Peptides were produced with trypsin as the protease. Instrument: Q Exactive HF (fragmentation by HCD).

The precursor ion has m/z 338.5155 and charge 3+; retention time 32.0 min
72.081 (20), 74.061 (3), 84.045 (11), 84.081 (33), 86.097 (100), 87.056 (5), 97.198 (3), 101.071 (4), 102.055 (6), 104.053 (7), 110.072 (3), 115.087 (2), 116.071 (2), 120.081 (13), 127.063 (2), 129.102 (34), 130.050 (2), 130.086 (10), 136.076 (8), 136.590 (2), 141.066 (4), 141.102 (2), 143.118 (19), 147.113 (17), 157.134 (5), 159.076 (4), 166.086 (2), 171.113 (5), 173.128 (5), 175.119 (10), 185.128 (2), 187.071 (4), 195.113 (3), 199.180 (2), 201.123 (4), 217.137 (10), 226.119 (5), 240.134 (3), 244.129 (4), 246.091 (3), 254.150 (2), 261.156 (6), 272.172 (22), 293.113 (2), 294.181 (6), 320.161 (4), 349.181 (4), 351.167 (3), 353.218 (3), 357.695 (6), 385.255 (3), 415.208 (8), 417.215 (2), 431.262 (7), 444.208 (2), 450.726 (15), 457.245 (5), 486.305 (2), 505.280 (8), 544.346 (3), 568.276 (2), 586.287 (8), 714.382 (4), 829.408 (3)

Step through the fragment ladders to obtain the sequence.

The precursor at m/z 338.5155 with charge 3+ has a neutral mass of 1012.525 Da.

Beginning at water plus a proton (19.018), read the y ions from the C-terminus:
y1 147.113: +128.095 = K
y2 294.181: +147.068 = F
y3 457.245: +163.064 = Y
y4 586.287: +129.042 = E
y5 714.382: +128.095 = K
y6 829.408: +115.026 = D
Last y ion to whole peptide (MH+): 184.12 = a gap (could be A + L/I, in either order)

Sequence with mass gaps: (184.12 Da)DKEYFK.

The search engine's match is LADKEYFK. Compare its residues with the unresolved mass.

LA weighs 184.121, for the gap of 184.12.
Total: 1012.523 Da calculated, 1012.525 Da from the precursor.

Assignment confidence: 99%
Ions assigned: 86.097 immonium L/I; 129.102 y(1)-H2O+; 84.081 immonium K-NH3; 147.113 y(1)+; 450.726 y(7)++; 120.081 immonium F; 84.045 immonium E-H2O; 130.086 y(1)-NH3+; 136.076 immonium Y; 586.287 y(4)+; 415.208 y(6)++; 357.695 y(5)++; 102.055 immonium E; 294.181 y(2)+; 157.134 a(2)+; 457.245 y(3)+; 159.076 internal-AD-CO; 349.181 y(5)-NH3++; 244.129 internal-DK; 187.071 internal-AD; 714.382 y(5)+; 74.061 y(1)++; 829.408 y(6)+; 568.276 y(4)-H2O+; 293.113 internal-EY; 444.208 internal-ADKE; 185.128 b(2)+